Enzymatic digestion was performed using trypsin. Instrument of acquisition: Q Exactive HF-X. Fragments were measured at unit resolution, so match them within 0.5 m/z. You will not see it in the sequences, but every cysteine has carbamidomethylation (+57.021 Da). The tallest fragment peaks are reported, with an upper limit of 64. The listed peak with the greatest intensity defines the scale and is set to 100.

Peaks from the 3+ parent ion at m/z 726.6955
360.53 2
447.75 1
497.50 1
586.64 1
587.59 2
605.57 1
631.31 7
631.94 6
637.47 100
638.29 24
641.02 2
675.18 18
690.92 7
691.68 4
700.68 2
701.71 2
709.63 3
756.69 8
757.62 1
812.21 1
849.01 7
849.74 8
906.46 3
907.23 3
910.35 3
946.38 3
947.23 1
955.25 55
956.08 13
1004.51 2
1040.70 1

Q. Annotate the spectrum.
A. y14^2 at 690.92, y15^2 at 756.69, y17^2 at 849.01, y18^2 at 906.46, b18^2 at 910.35, y19-H2O^2 at 946.38, y19^2 at 955.25

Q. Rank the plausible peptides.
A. {"VGLPDGQMGNSEVGHLNLGAGR": 0.99}